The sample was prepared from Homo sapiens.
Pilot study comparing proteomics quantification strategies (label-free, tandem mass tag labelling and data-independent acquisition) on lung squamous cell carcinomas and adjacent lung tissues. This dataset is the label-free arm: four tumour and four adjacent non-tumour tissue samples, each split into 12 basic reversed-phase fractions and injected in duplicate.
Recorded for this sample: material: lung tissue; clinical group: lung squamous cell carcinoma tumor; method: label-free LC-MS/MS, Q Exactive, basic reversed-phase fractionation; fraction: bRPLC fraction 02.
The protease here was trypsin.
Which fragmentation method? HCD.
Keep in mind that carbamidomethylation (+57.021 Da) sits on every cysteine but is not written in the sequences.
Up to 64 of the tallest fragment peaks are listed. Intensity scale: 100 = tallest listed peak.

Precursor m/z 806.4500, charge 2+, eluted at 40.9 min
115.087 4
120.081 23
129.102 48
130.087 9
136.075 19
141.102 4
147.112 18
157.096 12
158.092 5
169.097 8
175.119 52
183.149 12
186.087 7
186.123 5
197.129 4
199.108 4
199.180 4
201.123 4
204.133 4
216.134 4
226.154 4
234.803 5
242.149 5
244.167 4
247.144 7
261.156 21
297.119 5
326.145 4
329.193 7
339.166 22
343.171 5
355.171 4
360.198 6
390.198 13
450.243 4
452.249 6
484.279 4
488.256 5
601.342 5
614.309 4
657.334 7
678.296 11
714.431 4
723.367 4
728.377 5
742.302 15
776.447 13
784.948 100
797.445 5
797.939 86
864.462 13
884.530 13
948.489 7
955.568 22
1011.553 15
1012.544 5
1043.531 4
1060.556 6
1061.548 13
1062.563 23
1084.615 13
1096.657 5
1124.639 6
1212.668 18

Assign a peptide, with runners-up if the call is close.
[Carbamyl]-LSRQEAVALLQGQR 99%

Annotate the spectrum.
a1 129.102
b1 157.096
y1-NH3 158.092
y1 175.119
internal QG 186.087
a2 216.134
internal LQ 242.149
y3-NH3 343.171
y3 360.198
y4 488.256
y5 601.342
b5 657.334
y6 714.431
b6 728.377
parent-H2O++ 797.445
parent-NH3++ 797.939
y8 884.530
y9 955.568
b9 1011.553
y10 1084.615
b10 1124.639
y11 1212.668

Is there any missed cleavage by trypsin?
Missed cleavage count: 1; located after R3.